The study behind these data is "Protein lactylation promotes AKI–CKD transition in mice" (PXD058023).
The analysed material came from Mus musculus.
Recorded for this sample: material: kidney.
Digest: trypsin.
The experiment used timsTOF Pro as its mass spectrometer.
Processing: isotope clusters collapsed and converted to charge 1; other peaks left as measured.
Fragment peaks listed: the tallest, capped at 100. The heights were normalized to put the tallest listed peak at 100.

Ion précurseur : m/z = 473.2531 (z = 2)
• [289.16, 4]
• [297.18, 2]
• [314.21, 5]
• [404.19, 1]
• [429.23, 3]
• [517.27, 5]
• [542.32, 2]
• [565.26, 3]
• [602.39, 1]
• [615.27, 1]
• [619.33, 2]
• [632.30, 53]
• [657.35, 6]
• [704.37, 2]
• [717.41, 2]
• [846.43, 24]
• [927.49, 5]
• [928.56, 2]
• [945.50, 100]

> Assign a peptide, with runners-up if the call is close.
VK(+86.04)DLDNR [very likely, 90%]

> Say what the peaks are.
y2 at 289.16; b2-NH3 at 297.18; b2 at 314.21; y3 at 404.19; b3 at 429.23; y4 at 517.27; b4 at 542.32; y5-NH3 at 615.27; y5 at 632.30; b5 at 657.35; y6 at 846.43; prec at 945.50

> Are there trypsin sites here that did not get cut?
It has none.

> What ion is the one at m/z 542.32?
It is b4 at m/z 542.32: the first 4 residues (VKDL), charge 1+.

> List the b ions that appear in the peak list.
b2, b3, b4 and b5.